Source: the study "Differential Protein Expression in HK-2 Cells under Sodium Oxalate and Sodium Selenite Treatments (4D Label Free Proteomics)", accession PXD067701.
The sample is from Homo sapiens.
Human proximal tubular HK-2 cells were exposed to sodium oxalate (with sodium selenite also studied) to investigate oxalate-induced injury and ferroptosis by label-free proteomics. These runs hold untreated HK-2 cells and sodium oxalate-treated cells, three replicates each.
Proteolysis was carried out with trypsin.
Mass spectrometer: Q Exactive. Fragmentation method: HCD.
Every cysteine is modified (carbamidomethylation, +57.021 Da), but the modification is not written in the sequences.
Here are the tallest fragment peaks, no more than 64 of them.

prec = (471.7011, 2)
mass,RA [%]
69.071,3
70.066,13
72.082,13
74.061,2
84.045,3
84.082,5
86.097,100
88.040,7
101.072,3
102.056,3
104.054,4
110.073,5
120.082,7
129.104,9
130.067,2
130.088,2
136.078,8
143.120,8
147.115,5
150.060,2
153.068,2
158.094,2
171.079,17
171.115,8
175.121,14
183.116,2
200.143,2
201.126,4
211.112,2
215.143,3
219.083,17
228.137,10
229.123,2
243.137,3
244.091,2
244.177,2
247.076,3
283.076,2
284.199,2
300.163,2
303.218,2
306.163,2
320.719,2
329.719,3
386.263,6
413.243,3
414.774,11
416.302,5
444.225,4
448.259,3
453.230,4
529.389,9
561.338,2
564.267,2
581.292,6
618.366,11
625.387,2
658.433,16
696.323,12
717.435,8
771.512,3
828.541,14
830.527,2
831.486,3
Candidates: {"DMDQFMR": "85%", "anything else": "15%"}
Mods: none
Elemental formula: C38H59N11O13S2
Monoisotopic mass: 941.3735 Da
Bonds covered: 5 of 6
Organism: Homo sapiens
Precursor neutral mass: 941.388 Da
Specificity: one end was not made by the enzyme
Interpreted peaks: Imm-Q-NH3 (84.045); a1 (88.040); Imm-Q (101.072); Imm-M (104.054); Imm-F (120.082); y1-NH3 (158.094); y1 (175.121); a2 (219.083); b2 (247.076); y2 (306.163); y3 (453.230); y4-NH3 (564.267); y4 (581.292); y5 (696.323)